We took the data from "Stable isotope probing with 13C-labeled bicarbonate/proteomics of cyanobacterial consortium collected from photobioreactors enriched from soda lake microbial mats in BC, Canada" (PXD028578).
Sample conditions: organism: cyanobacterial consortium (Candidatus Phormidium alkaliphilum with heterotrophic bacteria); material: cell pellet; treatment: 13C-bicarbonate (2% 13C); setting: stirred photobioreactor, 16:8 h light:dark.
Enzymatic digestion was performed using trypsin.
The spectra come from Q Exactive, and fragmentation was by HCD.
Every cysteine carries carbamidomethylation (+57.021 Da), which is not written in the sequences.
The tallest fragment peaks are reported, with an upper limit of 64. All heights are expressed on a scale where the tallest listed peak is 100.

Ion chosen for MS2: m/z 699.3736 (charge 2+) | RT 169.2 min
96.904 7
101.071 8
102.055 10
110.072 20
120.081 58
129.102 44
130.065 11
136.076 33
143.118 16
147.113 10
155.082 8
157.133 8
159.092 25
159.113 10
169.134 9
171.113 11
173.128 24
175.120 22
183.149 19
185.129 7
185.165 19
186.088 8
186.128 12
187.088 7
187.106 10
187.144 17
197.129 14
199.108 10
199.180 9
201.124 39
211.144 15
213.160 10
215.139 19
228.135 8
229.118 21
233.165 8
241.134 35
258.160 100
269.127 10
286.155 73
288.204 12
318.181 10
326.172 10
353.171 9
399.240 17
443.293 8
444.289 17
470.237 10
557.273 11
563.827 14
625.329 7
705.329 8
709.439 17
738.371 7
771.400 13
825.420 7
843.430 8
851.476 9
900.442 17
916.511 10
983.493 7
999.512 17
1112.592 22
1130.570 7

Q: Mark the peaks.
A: y5 at 470.237, y6 at 557.273, y8 at 771.400, y9 at 900.442, y10 at 999.512, y11 at 1112.592, b2 at 286.155, b3 at 399.240, a2 at 258.160, imm. E at 102.055, imm. H at 110.072, imm. W at 159.092

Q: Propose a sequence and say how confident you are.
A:
1) WVIVETLSHASGV	confident, 99%

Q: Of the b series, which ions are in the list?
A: b2 and b3.

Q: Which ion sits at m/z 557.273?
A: The ion observed at m/z 557.273 is y6. It represents the last 6 residues (SHASGV), charge 1+.